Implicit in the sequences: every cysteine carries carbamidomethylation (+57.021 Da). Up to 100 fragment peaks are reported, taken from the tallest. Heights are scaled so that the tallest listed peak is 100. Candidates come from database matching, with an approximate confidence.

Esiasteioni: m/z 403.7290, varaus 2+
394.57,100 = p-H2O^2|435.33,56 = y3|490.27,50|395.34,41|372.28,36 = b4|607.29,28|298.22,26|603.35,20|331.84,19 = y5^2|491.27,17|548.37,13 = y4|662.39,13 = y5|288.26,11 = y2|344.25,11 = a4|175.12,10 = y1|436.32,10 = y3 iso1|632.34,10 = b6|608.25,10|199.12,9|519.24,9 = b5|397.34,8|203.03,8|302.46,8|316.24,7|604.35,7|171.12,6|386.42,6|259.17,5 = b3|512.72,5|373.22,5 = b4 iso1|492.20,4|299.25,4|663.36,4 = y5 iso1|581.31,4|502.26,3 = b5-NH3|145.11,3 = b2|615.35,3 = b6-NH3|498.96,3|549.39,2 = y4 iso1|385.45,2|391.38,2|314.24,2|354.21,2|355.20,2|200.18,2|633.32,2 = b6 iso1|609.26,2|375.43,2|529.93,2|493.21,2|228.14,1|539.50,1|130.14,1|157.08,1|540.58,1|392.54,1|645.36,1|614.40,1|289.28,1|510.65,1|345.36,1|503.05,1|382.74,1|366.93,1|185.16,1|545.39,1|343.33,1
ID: GSNLFIR
Match probability: 99%
Modified residues: none | Precursor neutral mass: 805.443 Da | Order not shown by the fragments: G1-S2

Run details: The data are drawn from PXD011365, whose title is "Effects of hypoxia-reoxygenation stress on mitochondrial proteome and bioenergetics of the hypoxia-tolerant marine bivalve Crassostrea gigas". Biological source: Magallana gigas. Sample details: material: gill mitochondria; extract: phosphoprotein-enriched mitochondrial proteins. The proteins had been digested by trypsin. Low-resolution MS/MS; allow 0.5 m/z on fragment masses.